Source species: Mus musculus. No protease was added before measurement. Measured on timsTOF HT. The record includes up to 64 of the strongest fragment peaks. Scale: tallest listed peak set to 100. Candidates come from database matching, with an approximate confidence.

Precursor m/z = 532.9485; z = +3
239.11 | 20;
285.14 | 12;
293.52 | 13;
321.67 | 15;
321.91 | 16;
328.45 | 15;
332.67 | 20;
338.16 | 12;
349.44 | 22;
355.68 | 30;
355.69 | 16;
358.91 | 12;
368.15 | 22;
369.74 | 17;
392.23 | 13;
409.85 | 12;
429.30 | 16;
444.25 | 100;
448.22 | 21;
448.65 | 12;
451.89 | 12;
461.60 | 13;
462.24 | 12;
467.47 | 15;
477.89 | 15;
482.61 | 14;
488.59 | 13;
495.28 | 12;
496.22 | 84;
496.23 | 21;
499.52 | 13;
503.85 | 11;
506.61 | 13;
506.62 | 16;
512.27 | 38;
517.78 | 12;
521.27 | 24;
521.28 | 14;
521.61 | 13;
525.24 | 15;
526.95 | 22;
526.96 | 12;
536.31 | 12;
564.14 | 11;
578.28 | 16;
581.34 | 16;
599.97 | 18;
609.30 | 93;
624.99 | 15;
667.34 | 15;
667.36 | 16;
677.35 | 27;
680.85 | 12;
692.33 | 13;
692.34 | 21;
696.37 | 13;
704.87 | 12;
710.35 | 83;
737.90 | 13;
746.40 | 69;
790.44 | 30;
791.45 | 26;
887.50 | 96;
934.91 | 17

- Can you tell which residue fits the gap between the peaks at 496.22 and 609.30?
  The residue mass of leucine or isoleucine (L/I) is 113.08, which matches the gap of 113.08.

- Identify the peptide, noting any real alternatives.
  {"THEQLTPLVRSAGTS": "almost certain"}

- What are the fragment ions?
  578.28 y(6), 677.35 y(7), 790.44 y(8), 887.50 y(9), 444.25 y(9)++, 239.11 b(2), 368.15 b(3), 496.22 b(4), 609.30 b(5), 710.35 b(6), 355.68 b(6)++, 667.36 b(12)++, 746.40 b(14)++, 692.34 b(6)-H2O, 526.95 parent-H2O+++

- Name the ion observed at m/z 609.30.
  That peak, m/z 609.30, is b(5): the first 5 residues (THEQL), charge 1+.

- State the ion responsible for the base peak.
  m/z 444.25 is y(9)++: the last 9 residues (PLVRSAGTS), charge 2+.

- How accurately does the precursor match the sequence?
  Error in ppm: -1.9 (calculated m/z 532.9495).

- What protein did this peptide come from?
  Apolipoprotein A-II (Apoa2, P09813), residues 68 to 82.